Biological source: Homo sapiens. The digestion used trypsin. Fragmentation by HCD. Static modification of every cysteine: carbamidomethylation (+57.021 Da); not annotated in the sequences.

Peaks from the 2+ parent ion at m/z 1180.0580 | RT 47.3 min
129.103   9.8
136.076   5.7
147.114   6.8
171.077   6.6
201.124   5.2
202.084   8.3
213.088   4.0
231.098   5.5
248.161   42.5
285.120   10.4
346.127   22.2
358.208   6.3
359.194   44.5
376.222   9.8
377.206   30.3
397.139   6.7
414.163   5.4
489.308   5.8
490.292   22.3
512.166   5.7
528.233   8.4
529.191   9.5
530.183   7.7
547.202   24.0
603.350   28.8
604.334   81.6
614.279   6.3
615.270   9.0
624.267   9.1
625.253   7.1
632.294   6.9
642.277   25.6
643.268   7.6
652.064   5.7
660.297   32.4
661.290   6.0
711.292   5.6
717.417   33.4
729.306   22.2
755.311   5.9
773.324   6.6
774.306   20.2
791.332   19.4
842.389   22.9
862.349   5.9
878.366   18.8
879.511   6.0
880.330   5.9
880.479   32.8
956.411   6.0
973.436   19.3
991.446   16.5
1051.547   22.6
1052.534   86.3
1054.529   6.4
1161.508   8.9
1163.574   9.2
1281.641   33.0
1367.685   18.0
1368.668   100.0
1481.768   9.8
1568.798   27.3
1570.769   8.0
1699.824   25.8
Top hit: NSTEDIMSLSTQGDYIN[Deamidated]LQTK (confidence 70%) or NSTEDIMSLSTQGDYINLQ[Deamidated]TK (confidence 25%)
Same sequence; the site is what is uncertain.
Species: Homo sapiens | Neutral mass: 2358.101 Da
Fragment matches (best match):
* 129.103 = y1-H2O
* 136.076 = immonium Y
* 147.114 = y1
* 201.124 = internal SL
* 202.084 = b2
* 213.088 = internal TE-H2O
* 231.098 = internal TE
* 248.161 = y2
* 285.120 = b3-H2O
* 346.127 = internal TED
* 358.208 = y3-H2O
* 359.194 = y3-NH3
* 376.222 = y3
* 414.163 = b4-H2O
* 489.308 = y4
* 529.191 = b5-H2O
* 530.183 = b5-NH3
* 547.202 = b5
* 604.334 = y5
* 632.294 = a6
* 642.277 = b6-H2O
* 643.268 = b6-NH3
* 660.297 = b6
* 717.417 = y6
* 773.324 = b7-H2O
* 774.306 = b7-NH3
* 791.332 = b7
* 878.366 = b8
* 880.479 = y7
* 973.436 = b9-H2O
* 991.446 = b9
* 1052.534 = y9
* 1161.508 = b11-H2O
* 1163.574 = y10-NH3
* 1281.641 = y11
* 1368.668 = y12
* 1481.768 = y13
* 1568.798 = y14
* 1699.824 = y15